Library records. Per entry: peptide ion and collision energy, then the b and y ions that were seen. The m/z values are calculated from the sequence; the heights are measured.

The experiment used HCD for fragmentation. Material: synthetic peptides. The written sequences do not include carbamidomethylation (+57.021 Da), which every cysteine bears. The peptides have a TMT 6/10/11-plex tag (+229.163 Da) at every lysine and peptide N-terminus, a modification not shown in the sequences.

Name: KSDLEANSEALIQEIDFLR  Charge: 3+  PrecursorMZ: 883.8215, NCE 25
395.25 | 500 (b3^2+)
435.27 | 166 (y3)
516.31 | 166 (b5^2+)
608.85 | 333 (b7^2+)
652.37 | 333 (b8^2+)
716.89 | 500 (b9^2+)
717.39 | 333 (y12^2+)
752.41 | 833 (b10^2+)
792.43 | 166 (y6)
808.95 | 999 (b11^2+)
865.49 | 666 (b12^2+)
920.48 | 500 (y7)
929.52 | 166 (b13^2+)
994.04 | 166 (b14^2+)
1033.57 | 500 (y8)
1108.10 | 333 (b16^2+)
1146.65 | 166 (y9)
1217.69 | 333 (y10)

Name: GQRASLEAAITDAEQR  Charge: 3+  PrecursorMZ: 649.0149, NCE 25
175.12 | 77 (y1)
286.18 | 51 (b3^2+)
303.18 | 538 (y2)
486.28 | 230 (b7^2+)
503.26 | 563 (y4)
521.80 | 77 (b8^2+)
557.31 | 205 (b9^2+)
613.86 | 230 (b10^2+)
618.28 | 51 (y5)
664.38 | 128 (b11^2+)
719.33 | 179 (y6)
721.89 | 999 (b12^2+)
757.41 | 102 (b13^2+)
821.93 | 666 (b14^2+)
832.42 | 102 (y7)
885.96 | 102 (b15^2+)
903.45 | 77 (y8)
974.49 | 128 (y9)
1103.53 | 26 (y10)
1113.62 | 26 (b9)

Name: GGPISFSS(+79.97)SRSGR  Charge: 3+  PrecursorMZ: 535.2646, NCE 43
175.12 | 160 (y1)
232.14 | 30 (y2)
238.14 | 10 (y4^2+)
281.66 | 130 (y5^2+)
287.19 | 60 (b1)
319.17 | 130 (y3)
344.21 | 999 (b2)
365.16 | 20 (y6^2+)
441.27 | 80 (b3)
554.35 | 280 (b4)
641.38 | 250 (b5)

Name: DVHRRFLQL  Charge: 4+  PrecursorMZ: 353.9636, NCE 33
132.10 | 150 (y1)
291.17 | 20 (b3^2+)
298.51 | 539 (b5^3+)
345.20 | 999 (b1)
347.54 | 480 (b6^3+)
369.22 | 50 (b4^2+)
385.23 | 410 (b7^3+)
427.92 | 739 (b8^3+)
444.27 | 100 (b2)
447.27 | 190 (b5^2+)
485.29 | 20 (y7^2+)
520.31 | 20 (y4)
520.80 | 60 (b6^2+)
577.34 | 170 (b7^2+)
581.32 | 30 (b3)

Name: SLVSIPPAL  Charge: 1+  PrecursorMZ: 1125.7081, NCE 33
300.19 | 100 (y3)
317.20 | 50 (b1)
397.24 | 529 (y4)
430.29 | 160 (b2)
510.33 | 10 (y5)
529.35 | 280 (b3)
616.39 | 999 (b4)
729.47 | 539 (b5)
826.52 | 30 (b6)

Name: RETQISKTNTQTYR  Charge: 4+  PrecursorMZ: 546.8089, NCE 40
175.12 | 970 (y1)
193.64 | 145 (b1^2+)
258.16 | 275 (b2^2+)
308.68 | 145 (b3^2+)
338.18 | 203 (y2)
372.71 | 348 (b4^2+)
386.27 | 72 (b1)
429.26 | 159 (b5^2+)
434.60 | 203 (b7^3+)
439.23 | 405 (y3)
468.29 | 174 (b8^3+)
472.77 | 116 (b6^2+)
506.30 | 434 (b9^3+)
539.98 | 420 (b10^3+)
567.29 | 232 (y4)
582.67 | 478 (b11^3+)
616.36 | 565 (b3)
620.85 | 232 (y8^2+)
664.36 | 999 (y9^2+)
668.34 | 362 (y5)
670.71 | 478 (b13^3+)
720.90 | 492 (y10^2+)
744.42 | 130 (b4)
758.95 | 116 (b9^2+)
782.38 | 362 (y6)
784.93 | 145 (y11^2+)
809.47 | 87 (b10^2+)
835.46 | 116 (y12^2+)
857.50 | 58 (b5)
873.50 | 58 (b11^2+)
883.43 | 362 (y7)
899.98 | 58 (y13^2+)
944.54 | 72 (b6)

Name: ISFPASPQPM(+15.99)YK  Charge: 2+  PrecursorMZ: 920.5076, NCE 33
343.25 | 559 (b1)
376.28 | 310 (y1)
430.29 | 599 (b2)
504.77 | 30 (y6^2+)
539.34 | 190 (y2)
577.35 | 999 (b3)
632.33 | 70 (y9^2+)
705.87 | 30 (y10^2+)
745.44 | 260 (b5)
783.43 | 519 (y4)
832.48 | 579 (b6)
911.49 | 140 (y5)
1008.54 | 240 (y6)
1057.59 | 360 (b8)
1095.57 | 70 (y7)
1263.66 | 280 (y9)
1410.73 | 40 (y10)
1497.76 | 80 (y11)

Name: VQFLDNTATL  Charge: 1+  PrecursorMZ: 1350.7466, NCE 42
329.24 | 859 (b1)
457.30 | 999 (b2)
604.37 | 230 (b3)
717.45 | 60 (b4)
832.48 | 180 (b5)
946.52 | 50 (b6)

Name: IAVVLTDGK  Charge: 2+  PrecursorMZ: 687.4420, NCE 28
343.25 | 430 (b1)
376.28 | 60 (y1)
414.29 | 320 (b2)
433.30 | 999 (y2)
513.36 | 480 (b3)
548.32 | 150 (y3)
612.43 | 410 (b4)
649.37 | 330 (y4)
725.51 | 340 (b5)
762.46 | 420 (y5)
826.56 | 70 (b6)
861.52 | 310 (y6)
941.59 | 549 (b7)
960.59 | 140 (y7)
1031.63 | 390 (y8)

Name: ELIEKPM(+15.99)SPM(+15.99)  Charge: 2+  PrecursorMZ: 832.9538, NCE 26
263.11 | 390 (y2)
350.14 | 130 (y3)
359.21 | 400 (b1)
472.30 | 370 (b2)
536.34 | 420 (b5^2+)
584.87 | 70 (b6^2+)
585.38 | 500 (b3)
594.23 | 579 (y5)
653.85 | 50 (y9^2+)
658.39 | 410 (b7^2+)
701.90 | 999 (b8^2+)
714.42 | 619 (b4)
951.48 | 300 (y6)
1071.68 | 919 (b5)
1080.53 | 290 (y7)
1306.69 | 170 (y9)
1315.77 | 60 (b7)
1402.80 | 210 (b8)

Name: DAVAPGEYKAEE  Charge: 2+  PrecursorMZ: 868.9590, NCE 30
345.20 | 100 (b1)
416.23 | 110 (b2)
515.30 | 190 (b3)
576.29 | 10 (y8^2+)
586.34 | 210 (b4)
695.39 | 60 (b9^2+)
705.40 | 20 (y4)
730.91 | 40 (b10^2+)
795.43 | 70 (b11^2+)
868.46 | 130 (y5)
869.46 | 999 (b7)
1054.53 | 10 (y7)
1151.58 | 130 (y8)
1222.62 | 60 (y9)
1321.68 | 10 (y10)
1392.72 | 20 (y11)